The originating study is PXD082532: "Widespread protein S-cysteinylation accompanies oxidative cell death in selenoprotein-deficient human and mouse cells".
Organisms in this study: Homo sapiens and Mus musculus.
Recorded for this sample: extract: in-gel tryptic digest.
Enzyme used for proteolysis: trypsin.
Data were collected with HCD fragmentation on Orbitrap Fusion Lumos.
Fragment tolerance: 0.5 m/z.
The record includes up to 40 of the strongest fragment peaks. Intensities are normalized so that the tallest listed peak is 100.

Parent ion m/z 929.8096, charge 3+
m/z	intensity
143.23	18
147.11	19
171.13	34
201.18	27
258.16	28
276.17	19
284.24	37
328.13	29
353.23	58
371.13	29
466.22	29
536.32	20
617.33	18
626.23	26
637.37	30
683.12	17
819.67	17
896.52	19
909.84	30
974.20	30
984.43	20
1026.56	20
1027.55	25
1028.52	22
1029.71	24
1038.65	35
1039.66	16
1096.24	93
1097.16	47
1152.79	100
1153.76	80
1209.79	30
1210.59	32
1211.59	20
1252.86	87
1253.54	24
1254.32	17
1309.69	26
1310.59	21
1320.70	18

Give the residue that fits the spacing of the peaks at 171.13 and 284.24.
The gap is 113.11, which matches leucine or isoleucine (L/I), residue mass 113.08.

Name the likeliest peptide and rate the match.
GIISILDEEC[+125.0477]LRPGEATDLTFLEK
Reliability: very high

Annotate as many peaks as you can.
147.11 is y1, 171.13 is b2, 258.16 is y2-H2O, 276.17 is y2, 284.24 is b3, 353.23 is b4-H2O, 371.13 is b4, 466.22 is b5-H2O, 536.32 is y4, 637.37 is y5, 909.84 is y15(2+), 974.20 is y16(2+), 1029.71 is y17-H2O(2+), 1038.65 is y17(2+), 1096.24 is y18(2+), 1152.79 is y19(2+), 1252.86 is y21(2+), 1320.70 is y12

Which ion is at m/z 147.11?
m/z 147.11: y1, the last residue (K), charge 1+.

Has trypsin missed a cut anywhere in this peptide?
None.